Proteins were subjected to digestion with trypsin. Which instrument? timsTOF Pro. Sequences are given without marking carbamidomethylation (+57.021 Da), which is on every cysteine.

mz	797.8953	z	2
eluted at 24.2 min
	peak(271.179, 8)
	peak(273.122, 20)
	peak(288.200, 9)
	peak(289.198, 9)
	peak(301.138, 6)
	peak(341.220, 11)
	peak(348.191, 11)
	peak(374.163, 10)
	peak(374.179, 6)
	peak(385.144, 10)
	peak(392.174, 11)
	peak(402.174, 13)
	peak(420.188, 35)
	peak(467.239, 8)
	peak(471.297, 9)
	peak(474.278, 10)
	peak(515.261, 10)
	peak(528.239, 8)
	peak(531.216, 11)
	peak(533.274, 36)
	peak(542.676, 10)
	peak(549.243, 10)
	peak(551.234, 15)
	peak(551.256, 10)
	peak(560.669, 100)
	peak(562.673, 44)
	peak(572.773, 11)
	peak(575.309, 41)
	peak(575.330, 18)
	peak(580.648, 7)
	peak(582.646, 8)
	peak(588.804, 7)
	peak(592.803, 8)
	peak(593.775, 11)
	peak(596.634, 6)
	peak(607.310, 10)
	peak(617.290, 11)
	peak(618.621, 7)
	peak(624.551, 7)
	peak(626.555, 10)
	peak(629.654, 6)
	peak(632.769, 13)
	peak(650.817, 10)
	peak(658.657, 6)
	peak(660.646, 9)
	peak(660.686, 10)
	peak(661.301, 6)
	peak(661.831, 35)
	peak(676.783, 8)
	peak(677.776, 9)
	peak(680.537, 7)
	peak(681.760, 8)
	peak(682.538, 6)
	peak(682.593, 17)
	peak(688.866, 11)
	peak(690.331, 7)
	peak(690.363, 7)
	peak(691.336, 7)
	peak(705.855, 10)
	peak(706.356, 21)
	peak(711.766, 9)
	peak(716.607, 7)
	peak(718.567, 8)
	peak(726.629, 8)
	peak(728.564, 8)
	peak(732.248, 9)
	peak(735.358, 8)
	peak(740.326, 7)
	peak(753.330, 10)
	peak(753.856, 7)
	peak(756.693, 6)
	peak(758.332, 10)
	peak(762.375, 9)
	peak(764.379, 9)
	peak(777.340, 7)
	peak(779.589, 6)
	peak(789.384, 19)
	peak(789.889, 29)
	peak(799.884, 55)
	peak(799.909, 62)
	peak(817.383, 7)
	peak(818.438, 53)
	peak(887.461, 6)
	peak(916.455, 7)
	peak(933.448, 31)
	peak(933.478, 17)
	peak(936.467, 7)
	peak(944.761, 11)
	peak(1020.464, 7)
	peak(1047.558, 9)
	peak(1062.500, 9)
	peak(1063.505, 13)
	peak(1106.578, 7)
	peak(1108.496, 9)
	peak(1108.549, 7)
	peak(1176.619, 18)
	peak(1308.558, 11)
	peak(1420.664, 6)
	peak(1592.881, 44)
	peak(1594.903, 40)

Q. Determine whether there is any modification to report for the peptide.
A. No, none.

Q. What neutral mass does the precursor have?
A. 1593.776 Da, found by subtracting 1.00728 from the m/z and multiplying the difference by 2.

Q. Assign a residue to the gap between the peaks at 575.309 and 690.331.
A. Spacing 115.022 -> aspartate (D), residue mass 115.027.

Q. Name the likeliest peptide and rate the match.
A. ANSFIEDKDTGELR - 90%

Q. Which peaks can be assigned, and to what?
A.
mz,ion
818.438,y7
575.309,y5
533.274,b5
661.831,y11++
420.188,b4
789.889,parent-NH3++ M+1
273.122,b3
789.384,parent-NH3++
933.478,y8
402.174,b4-H2O
348.191,int. SFI
515.261,b5-H2O
288.200,y2
1062.500,y9
762.375,y13++
271.179,y2-NH3
467.239,y8++
753.856,y13-NH3++
777.340,b7
916.455,y8-NH3
1020.464,b9
690.331,y6
1420.664,b13

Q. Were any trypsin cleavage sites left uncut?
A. 1 missed, following K8.

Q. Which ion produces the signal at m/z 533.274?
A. Assignment for m/z 533.274: b5, i.e. the first 5 residues (ANSFI), charge 1+.

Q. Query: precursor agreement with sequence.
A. The deviation from the calculated m/z of 797.8890 is +7.9 ppm.

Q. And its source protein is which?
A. Large ribosomal subunit protein bL32 (rpmF, B8GW65), residues 24 to 37.